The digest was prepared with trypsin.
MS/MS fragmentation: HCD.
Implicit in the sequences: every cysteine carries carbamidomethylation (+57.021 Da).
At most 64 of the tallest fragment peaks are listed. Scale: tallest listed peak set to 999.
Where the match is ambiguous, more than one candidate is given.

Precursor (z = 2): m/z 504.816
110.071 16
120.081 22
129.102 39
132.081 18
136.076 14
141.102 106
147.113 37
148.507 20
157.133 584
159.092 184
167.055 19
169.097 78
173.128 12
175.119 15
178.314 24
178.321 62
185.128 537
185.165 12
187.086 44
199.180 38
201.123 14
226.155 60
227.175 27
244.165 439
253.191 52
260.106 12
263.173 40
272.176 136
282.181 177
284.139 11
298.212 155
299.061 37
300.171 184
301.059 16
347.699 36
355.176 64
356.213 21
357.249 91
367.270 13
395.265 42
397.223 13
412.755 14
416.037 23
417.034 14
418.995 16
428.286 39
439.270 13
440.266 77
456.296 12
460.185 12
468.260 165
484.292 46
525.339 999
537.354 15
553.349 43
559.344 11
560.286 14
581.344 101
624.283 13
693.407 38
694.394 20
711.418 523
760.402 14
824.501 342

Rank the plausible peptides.
ALLWPALPK
How sure: very high
Other possibilities: none found

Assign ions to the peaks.
147.113  y1
244.165  y2
357.249  y3
428.286  y4
525.339  y5
263.173  y5++
711.418  y6
356.213  y6++
824.501  y7
412.755  y7++
185.128  b2
298.212  b3
484.292  b4
581.344  b5
129.102  y1-H2O
226.155  y2-H2O
694.394  y6-NH3
347.699  y6-NH3++
157.133  a2
456.296  a4
553.349  a5
141.102  internal PA-CO
169.097  internal PA
199.180  internal LL-CO
227.175  internal LL
272.176  internal LW-CO
282.181  internal PAL
284.139  internal WP
300.171  internal LW
355.176  internal WPA
397.223  internal LWP
468.260  internal LWPA
159.092  Imm-W

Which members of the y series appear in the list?
y1, y2, y3, y4, y5, y6 and y7.

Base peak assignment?
Ion: y5. m/z: 525.339. Corresponds to the last 5 residues (PALPK), charge 1+.